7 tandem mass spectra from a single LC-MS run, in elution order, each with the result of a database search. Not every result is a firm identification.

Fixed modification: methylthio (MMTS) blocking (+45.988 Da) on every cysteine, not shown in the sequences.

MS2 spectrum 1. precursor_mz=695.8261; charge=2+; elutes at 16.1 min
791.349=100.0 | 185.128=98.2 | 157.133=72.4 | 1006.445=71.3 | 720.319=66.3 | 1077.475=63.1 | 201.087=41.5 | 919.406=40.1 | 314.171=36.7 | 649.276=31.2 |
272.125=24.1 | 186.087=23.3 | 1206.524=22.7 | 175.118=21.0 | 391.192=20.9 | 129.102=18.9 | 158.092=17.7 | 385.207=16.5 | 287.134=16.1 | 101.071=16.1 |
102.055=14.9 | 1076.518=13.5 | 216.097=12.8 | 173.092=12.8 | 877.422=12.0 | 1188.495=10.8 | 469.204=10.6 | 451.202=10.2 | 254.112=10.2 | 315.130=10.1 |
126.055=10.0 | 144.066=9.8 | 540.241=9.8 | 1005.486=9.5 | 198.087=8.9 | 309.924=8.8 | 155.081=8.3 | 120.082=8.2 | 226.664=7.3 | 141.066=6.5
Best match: unidentified

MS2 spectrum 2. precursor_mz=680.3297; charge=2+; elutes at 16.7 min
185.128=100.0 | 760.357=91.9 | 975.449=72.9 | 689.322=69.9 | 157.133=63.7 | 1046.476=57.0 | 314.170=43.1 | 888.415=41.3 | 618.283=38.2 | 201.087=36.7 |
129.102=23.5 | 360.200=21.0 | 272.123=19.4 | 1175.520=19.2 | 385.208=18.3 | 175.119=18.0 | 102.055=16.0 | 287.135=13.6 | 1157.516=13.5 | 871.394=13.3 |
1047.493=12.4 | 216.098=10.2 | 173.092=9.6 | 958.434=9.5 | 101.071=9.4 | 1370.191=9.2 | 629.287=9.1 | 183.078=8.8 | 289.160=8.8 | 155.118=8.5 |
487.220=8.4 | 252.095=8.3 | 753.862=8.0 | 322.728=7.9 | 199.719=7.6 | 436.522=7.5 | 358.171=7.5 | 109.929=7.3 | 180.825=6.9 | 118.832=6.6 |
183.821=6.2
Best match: no reliable match

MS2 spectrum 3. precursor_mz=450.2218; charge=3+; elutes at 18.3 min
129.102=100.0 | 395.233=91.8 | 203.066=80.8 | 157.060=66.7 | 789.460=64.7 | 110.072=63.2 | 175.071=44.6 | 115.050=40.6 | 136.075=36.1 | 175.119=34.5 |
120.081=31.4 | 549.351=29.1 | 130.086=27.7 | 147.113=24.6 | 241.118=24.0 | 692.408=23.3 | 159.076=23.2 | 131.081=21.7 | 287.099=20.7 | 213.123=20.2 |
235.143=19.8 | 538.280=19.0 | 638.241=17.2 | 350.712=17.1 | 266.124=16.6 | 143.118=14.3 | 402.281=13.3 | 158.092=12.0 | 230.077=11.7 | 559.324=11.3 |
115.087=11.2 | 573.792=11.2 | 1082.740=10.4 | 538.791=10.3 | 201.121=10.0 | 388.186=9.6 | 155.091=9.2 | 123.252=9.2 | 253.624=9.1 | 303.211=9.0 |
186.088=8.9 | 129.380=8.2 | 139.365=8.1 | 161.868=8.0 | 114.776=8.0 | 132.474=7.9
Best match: SDAGGGDPE[Methyl]FVKR 0.90
Modifications: methylation on E9
Elemental formula: C57H89N17O21
Calculated mass: 1347.6419 Da
Peak annotations: imm. F = 120.081; y1-17 = 158.092; a2 = 175.071; y1 = 175.119; int(AGG) = 186.088; b2 = 203.066; int(GGD) = 230.077; int(GGGD) = 287.099; y2 = 303.211; int(PE[Methyl]F) = 388.186; y6^2+ = 395.233; y3 = 402.281; y10^2+ = 538.280; y4 = 549.351; y11^2+ = 573.792; y5 = 692.408; y6 = 789.460

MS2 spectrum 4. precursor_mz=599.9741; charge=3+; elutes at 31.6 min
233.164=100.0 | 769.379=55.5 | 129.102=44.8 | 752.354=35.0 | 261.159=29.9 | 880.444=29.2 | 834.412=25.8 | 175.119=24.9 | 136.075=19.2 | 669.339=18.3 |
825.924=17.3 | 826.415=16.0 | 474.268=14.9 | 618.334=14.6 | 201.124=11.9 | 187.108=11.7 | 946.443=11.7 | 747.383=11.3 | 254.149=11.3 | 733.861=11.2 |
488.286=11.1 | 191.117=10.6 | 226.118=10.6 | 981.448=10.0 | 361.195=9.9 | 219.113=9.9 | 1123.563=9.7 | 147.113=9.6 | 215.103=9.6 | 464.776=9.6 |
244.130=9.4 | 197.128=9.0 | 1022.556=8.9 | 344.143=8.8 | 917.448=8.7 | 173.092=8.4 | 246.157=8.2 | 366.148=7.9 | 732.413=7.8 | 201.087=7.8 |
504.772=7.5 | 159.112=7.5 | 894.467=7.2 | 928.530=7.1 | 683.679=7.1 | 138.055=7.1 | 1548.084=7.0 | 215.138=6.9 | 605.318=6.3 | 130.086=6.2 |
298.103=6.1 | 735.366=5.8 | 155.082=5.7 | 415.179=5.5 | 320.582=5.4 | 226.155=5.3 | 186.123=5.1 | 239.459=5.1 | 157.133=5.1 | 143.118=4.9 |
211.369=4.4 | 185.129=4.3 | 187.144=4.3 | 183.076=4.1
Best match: FLAEE[Methyl]ADKKYDEVAR 0.70; alternatively FLAEEAD[Methyl]KKYDEVAR 0.10
Same sequence; the site is what is uncertain.
Peak annotations, assuming the first: imm. Y = 136.075; int(LA-28) = 157.133; int(AE-28) = 173.092; y1 = 175.119; int(AE-18) = 183.076; int(LA) = 185.129; int(E[Methyl]A-28) = 187.108; int(AE) = 201.087; int(E[Methyl]A) = 215.103; a2 = 233.164; int(DK) = 244.130; y2 = 246.157; b2 = 261.159; int(AEE[Methyl]) = 344.143; y4 = 474.268; y8^2+ = 504.772; b10^2+ = 605.318; y11^2+ = 669.339; y12^2+ = 733.861; y6 = 752.354; y13^2+ = 769.379; y14^2+ = 825.924; y7 = 880.444; y9 = 1123.563

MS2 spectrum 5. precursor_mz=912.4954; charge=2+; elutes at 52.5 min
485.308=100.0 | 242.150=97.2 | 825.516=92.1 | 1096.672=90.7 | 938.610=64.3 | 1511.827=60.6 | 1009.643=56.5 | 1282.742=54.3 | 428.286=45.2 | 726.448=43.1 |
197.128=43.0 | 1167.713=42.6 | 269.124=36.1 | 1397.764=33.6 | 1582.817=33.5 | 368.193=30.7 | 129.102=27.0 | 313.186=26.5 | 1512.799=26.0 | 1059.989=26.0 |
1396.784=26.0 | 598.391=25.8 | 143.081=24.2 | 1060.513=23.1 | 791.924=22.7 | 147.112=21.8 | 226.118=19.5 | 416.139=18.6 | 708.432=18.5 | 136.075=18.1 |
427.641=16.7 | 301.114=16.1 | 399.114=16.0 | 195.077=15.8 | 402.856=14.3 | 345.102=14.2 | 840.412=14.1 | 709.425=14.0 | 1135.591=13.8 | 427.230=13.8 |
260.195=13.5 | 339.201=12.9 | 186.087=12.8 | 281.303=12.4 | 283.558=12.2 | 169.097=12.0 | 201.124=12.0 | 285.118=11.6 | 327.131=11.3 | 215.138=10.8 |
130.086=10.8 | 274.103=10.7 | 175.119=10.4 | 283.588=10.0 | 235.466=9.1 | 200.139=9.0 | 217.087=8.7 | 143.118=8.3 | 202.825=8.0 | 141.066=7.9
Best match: AAVANN[Deamidated]DASAIVQLGPALK 0.95
Modifications: deamidation on N6
Elemental formula: C79H134N22O27
Calculated mass: 1822.9789 Da
Peak annotations: y1-18 = 129.102; y1-17 = 130.086; b2 = 143.081; y1 = 147.112; int(PA) = 169.097; int(AN) = 186.087; int(GPA) = 226.118; b3 = 242.150; y2 = 260.195; int(DAS) = 274.103; int(ANN[Deamidated]) = 301.114; b4 = 313.186; int(LGPA) = 339.201; int(NN[Deamidated]D) = 345.102; int(ANN[Deamidated]D) = 416.139; b5 = 427.230; y4 = 428.286; y5 = 485.308; y6 = 598.391; y7-17 = 709.425; y7 = 726.448; y16^2+ = 791.924; y8 = 825.516; y9 = 938.610; y10 = 1009.643; y11 = 1096.672; y12 = 1167.713; y13 = 1282.742; y14 = 1397.764; y15 = 1511.827

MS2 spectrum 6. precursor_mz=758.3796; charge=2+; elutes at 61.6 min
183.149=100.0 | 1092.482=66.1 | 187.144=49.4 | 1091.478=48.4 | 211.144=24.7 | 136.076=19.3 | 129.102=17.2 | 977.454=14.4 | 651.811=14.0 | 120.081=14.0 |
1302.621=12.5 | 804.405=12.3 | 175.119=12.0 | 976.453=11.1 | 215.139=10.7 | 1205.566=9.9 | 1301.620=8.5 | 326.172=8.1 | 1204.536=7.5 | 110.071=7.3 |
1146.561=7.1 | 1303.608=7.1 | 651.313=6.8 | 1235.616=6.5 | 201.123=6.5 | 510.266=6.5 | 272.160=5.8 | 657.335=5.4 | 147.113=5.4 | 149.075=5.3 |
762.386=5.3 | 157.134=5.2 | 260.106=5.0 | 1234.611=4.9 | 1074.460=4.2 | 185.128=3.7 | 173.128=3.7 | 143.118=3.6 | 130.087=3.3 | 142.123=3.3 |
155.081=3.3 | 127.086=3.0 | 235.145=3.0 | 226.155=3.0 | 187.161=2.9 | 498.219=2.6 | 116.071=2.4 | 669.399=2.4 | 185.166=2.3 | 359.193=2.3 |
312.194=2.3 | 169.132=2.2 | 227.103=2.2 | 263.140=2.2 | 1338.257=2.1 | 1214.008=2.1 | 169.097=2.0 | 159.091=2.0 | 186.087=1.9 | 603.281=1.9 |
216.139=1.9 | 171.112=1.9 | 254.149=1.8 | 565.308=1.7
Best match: TIPIN[Deamidated]GDFFAYTR 0.65
Peak annotations: imm. F = 120.081; imm. Y = 136.076; y1 = 175.119; a2 = 187.144; b2 = 215.139; b3 = 312.194; int(PIN[Deamidated]) = 326.172; int(PIN[Deamidated]GD) = 498.219; y4 = 510.266; y11^2+ = 651.313; y5 = 657.335; y6 = 804.405; y8 = 976.453; y9-17 = 1074.460; y9 = 1091.478; y11 = 1301.620; y11 iso1 = 1302.621

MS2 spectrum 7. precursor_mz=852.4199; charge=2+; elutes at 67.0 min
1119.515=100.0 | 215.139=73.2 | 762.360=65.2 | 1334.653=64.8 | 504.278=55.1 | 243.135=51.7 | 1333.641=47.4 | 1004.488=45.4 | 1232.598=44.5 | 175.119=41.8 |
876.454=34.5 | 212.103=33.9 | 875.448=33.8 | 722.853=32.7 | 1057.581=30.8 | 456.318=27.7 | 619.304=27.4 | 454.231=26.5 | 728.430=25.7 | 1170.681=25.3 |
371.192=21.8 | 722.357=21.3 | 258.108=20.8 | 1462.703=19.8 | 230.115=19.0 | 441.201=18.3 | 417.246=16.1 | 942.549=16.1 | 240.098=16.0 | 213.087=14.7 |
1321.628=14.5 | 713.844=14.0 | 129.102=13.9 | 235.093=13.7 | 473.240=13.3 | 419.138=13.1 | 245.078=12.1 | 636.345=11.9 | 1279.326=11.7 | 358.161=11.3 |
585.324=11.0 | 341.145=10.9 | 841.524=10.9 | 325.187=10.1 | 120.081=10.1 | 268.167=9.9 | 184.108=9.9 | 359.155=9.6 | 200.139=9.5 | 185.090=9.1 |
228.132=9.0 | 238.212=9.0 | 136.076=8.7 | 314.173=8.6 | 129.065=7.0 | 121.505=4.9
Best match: LEQTLDELE[Methyl]DSLER 0.90
Modifications: methylation on E9
Elemental formula: C71H118N18O30
Calculated mass: 1702.8261 Da
Peak annotations: y1 = 175.119; int(QT-18) = 212.103; a2 = 215.139; int(QT) = 230.115; int(EQ-18) = 240.098; b2 = 243.135; int(DE) = 245.078; int(EQ) = 258.108; int(EQT-18) = 341.145; int(LDE) = 358.161; int(EQT) = 359.155; b3 = 371.192; y3 = 417.246; b4-18 = 454.231; y4 = 504.278; b5 = 585.324; y5 = 619.304; y12-18^2+ = 722.357; y12-18^2+ iso1 = 722.853; y6 = 762.360; y7 = 875.448; y7 iso1 = 876.454; y8 = 1004.488; y9 = 1119.515; y10 = 1232.598; y11 = 1333.641; y11 iso1 = 1334.653

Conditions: Taxonomy: Diaphorina citri. Digestion enzyme: trypsin. Recorded on Q Exactive.